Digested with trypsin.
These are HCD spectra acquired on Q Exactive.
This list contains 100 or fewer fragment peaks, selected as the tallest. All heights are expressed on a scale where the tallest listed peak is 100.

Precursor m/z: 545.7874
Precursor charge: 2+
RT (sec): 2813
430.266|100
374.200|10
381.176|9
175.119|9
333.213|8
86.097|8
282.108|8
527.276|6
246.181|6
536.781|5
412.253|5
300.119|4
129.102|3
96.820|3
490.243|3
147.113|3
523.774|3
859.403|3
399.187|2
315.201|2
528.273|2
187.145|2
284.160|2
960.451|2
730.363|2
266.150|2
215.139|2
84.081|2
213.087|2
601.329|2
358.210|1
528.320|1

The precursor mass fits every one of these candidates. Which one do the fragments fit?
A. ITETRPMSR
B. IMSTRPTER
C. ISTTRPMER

A: ITETRPMSR.

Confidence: very likely
Peak labels:
86.097 → Imm-L/I
175.119 → y1
187.145 → a2
215.139 → b2
374.200 → y6²⁺
490.243 → y4
536.781 → p-H2O²⁺
601.329 → b5
730.363 → y6-NH3
859.403 → y7-NH3
960.451 → y8-NH3